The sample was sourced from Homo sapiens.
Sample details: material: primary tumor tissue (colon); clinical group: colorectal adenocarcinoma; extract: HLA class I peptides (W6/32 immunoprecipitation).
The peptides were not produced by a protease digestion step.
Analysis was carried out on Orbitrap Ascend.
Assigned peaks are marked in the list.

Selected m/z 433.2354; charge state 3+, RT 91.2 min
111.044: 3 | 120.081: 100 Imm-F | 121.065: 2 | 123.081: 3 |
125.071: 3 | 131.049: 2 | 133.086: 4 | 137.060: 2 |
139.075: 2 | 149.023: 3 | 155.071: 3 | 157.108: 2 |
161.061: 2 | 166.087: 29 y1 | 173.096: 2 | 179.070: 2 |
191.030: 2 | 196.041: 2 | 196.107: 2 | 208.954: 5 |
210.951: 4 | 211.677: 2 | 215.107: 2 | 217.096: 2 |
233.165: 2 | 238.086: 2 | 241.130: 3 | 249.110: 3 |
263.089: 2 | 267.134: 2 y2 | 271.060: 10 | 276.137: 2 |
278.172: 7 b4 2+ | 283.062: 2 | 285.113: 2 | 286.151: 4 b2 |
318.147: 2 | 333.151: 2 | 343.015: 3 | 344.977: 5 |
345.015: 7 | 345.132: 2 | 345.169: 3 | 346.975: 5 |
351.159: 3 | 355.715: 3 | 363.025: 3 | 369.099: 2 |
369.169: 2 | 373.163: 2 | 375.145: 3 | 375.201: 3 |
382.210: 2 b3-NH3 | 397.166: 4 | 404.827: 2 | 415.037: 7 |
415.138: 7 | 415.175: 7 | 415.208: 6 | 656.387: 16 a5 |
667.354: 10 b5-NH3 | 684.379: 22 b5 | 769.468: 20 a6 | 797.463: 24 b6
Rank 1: REIRELFSTF (0.99)
PTMs: none
Chemical formula: C59H92N16O17
Theoretical neutral mass: 1296.6826 Da
Mass error: +1.3 ppm
Explained intensity: 59%
Bond coverage: 6 of 9
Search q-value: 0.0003
From protein: Probable RNA-binding protein 19 (RBM19, Q9Y4C8)
Protein positions: 846-855
Taxon: Homo sapiens
Observed mass: 1296.684 Da
Order not shown by the fragments: R1-E2, I3-R4, F7-S8